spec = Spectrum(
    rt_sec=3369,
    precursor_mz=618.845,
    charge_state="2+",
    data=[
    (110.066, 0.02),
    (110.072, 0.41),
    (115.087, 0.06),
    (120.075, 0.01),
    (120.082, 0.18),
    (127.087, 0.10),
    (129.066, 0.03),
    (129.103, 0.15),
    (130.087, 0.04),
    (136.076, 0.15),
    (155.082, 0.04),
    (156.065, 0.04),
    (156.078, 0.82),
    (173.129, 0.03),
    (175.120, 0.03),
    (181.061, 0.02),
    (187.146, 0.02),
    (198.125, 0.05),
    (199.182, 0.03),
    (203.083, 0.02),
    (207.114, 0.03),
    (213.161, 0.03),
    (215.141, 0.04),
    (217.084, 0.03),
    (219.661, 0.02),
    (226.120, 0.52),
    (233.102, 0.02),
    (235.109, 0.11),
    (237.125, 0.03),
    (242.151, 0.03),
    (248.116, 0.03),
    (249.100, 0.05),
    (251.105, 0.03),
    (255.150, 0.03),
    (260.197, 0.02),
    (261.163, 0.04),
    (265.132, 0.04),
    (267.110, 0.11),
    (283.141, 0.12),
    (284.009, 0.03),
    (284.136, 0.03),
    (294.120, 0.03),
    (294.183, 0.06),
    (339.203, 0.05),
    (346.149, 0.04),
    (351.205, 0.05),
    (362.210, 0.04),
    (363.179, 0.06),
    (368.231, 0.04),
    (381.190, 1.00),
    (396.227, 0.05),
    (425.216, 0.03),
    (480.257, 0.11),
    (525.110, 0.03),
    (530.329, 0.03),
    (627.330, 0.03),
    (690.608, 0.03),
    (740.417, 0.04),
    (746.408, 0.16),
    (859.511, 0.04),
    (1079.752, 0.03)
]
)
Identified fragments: 110.072 [imm(H)] | 120.082 [imm(F)] | 127.087 [a2] | 155.082 [b2] | 156.078 [y1] | 187.146 [int. LT-CO] | 198.125 [int. PQ-CO] | 215.141 [int. LT] | 226.120 [int. PQ] | 242.151 [int. QL] | 255.150 [a3] | 261.163 [int. LF] | 265.132 [b3-H2O] | 267.110 [y2-NH3] | 283.141 [b3] | 284.136 [y2] | 339.203 [int. PQL] | 362.210 [int. TLF] | 363.179 [y3-H2O] | 368.231 [a4] | 381.190 [y3] | 396.227 [b4] | 480.257 [y4] | 627.330 [y5] | 740.417 [y6]
Putative peptide: GPQLTLFVPQH 99%
Elemental formula: C58H89N15O15
Intensity explained: 71%
Protein match: Beta-galactosidase (GLB1, P16278)
Protein's organism: Homo sapiens
Observed mass: 1235.675 Da
Residues whose order the peaks leave open: G1-P2

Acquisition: In terms of species, the sample is from Homo sapiens. Fragmentation technique: HCD.